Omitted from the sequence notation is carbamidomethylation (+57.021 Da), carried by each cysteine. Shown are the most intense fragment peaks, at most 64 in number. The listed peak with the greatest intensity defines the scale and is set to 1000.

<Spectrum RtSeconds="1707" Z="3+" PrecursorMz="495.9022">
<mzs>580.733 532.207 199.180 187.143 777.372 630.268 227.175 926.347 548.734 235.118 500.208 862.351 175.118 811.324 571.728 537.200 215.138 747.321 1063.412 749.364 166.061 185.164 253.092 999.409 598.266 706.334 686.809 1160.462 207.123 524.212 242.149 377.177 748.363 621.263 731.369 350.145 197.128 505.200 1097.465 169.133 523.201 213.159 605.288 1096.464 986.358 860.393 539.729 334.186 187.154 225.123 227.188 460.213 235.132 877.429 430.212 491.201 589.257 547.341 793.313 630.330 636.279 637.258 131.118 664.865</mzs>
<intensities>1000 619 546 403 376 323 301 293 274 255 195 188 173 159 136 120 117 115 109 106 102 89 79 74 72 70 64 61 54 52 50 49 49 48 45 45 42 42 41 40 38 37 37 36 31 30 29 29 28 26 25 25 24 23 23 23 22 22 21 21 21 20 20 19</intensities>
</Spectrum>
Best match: ILVPHDGTEM(+15.99)SDR
Probability correct: 99%
Modified residues: oxidation on M10
Monoisotopic mass: 1484.6929 Da
Share of listed intensity explained: 75%
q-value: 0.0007
From protein: Putative universal stress family protein (NVIE_003960, A0A060HCX3)
Observed mass: 1484.685 Da
Fragment ions: 169.133 int VP-CO | 175.118 y1 | 185.164 int LV-CO | 197.128 int VP | 199.180 a2 | 207.123 int PH-CO | 213.159 int LV | 227.175 b2 | 235.118 int PH | 253.092 int HD | 334.186 int VPH | 350.145 int PHD | 377.177 y3 | 460.213 y4-CH4SO | 500.208 y9-CH4SO(2+) | 523.201 y9-H2O(2+) | 524.212 y4 | 532.207 y9(2+) | 548.734 y10-CH4SO(2+) | 571.728 y10-H2O(2+) | 580.733 y10(2+) | 589.257 y5-CH4SO | 598.266 y11-CH4SO(2+) | 621.263 y11-H2O(2+) | 630.268 y11(2+) | 637.258 int PHDGTE | 686.809 y12(2+) | 747.321 y7-CH4SO | 793.313 y7-H2O | 811.324 y7 | 862.351 y8-CH4SO | 926.347 y8 | 999.409 y9-CH4SO | 1063.412 y9 | 1096.464 y10-CH4SO | 1097.465 y10-CH4SO+i | 1160.462 y10

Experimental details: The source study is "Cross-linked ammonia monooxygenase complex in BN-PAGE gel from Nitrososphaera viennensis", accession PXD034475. Sample: Nitrososphaera viennensis EN76. Recorded for this sample: strain: EN76; material: membrane protein complex (ammonia monooxygenase band); treatment: DSSO cross-linking; medium: freshwater medium with ammonium chloride and pyruvate, continuous culture; extract: DDM membrane extract, BN-PAGE band 7. The digest was prepared with trypsin. Spectra were acquired by HCD fragmentation; the instrument was Q Exactive HF.